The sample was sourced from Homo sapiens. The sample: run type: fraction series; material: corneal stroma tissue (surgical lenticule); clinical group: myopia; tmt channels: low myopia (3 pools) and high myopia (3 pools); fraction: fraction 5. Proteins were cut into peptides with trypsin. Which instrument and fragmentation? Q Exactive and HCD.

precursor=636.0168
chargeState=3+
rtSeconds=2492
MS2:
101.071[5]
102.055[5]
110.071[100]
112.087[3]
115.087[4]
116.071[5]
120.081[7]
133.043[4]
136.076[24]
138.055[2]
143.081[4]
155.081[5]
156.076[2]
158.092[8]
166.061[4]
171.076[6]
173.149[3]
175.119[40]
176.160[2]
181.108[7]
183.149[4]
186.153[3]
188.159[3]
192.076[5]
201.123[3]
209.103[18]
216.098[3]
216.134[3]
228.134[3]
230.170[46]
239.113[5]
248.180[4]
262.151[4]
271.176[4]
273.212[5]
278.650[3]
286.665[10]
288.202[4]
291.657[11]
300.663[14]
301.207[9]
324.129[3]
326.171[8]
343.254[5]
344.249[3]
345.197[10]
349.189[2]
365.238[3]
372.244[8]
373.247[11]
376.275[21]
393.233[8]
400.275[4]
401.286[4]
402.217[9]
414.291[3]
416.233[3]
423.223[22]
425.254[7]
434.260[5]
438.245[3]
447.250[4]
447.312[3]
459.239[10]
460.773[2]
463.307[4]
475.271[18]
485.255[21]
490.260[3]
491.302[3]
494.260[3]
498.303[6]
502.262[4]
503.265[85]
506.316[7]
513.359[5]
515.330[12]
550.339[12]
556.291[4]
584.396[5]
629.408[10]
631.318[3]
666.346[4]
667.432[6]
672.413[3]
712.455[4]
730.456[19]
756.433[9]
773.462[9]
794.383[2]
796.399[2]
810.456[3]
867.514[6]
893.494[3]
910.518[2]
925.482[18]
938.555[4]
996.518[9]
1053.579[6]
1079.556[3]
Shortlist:
* (+229.16)-DGTPPIDAHTR(+0.98)NLLR (80%)
* (+229.16)-DGTPPIDAHTRN(+0.98)LLR (10%)
The fragments leave the site open.
Protein match: Transforming growth factor-beta-induced protein ig-h3 (TGFBI, Q15582); Observed mass: 1905.029 Da
Assigned peaks, assuming the first: 110.071 [immonium H] | 503.265 [b_3] | 230.170 [cleaved tag] | 175.119 [y_1] | 423.223 [PPID internal] | 485.255 [b_3-H2O] | 925.482 [b_7] | 209.103 [AH internal] | 475.271 [a_3] | 515.330 [y_4] | 345.197 [b_1] | 402.217 [b_2] | 756.433 [y_6-NH3] | 996.518 [b_8] | 773.462 [y_6] | 326.171 [PID internal] | 158.092 [y_1-NH3] | 181.108 [AH-CO internal] | 498.303 [y_4-NH3] | 239.113 [HT internal] | 401.286 [y_3] | 288.202 [y_2] | 271.176 [y_2-NH3] | 447.250 [y_7-NH3²⁺] | 228.134 [NL internal] | 810.456 [b_6] | 631.318 [PPIDAH internal] | 324.129 [DAH internal] | 112.087 [immonium R-NH3] | 494.260 [PPIDA internal] | 893.494 [y_7-NH3] | 1079.556 [y_9-NH3] | 672.413 [y_5] | 910.518 [y_7]